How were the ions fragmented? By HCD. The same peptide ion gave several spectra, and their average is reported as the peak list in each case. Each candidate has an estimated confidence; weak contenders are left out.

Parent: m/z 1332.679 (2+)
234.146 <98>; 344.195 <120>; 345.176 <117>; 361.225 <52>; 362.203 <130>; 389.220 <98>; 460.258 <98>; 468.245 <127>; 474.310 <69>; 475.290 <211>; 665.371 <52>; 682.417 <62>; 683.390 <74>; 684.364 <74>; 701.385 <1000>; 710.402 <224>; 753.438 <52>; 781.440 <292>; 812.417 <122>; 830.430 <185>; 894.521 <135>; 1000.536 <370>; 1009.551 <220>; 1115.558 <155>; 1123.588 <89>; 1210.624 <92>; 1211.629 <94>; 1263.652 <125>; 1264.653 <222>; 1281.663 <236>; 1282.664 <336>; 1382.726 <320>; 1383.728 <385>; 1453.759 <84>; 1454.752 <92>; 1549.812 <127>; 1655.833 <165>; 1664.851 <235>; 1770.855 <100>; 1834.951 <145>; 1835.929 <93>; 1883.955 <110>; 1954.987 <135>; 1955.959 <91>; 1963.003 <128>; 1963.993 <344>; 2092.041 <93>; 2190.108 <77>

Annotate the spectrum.
y2 at 234.146; y3 at 362.203; y4 at 475.290; y6 at 701.385; y7 at 830.430; y9 at 1000.536; y10 at 1115.558; y13 at 1382.726; y14 at 1453.759; y16 at 1655.833; y17 at 1770.855; y18 at 1883.955; y19 at 1954.987; y20 at 2092.041; b4 at 389.220; b7 at 710.402; b8 at 781.440; b9 at 894.521; b10 at 1009.551; b12 at 1211.629; b13 at 1282.664; b16 at 1549.812; b17 at 1664.851; b19 at 1834.951; b20 at 1963.993; b22 at 2190.108; y3-18 at 344.195; y3-17 at 345.176; y6-18 at 683.390; y6-17 at 684.364; y7-18 at 812.417; b13-18 at 1264.653; a4 at 361.225; a7 at 682.417; a8 at 753.438; int. PELQ at 468.245; y13 isotope at 1383.728; y14 isotope at 1454.752; b19 isotope at 1835.929; y19 isotope at 1955.959

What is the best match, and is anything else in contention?
LGFAIAHALDN[+0.9840]SAPAVDGIEPELQSK
Probability correct: 0.99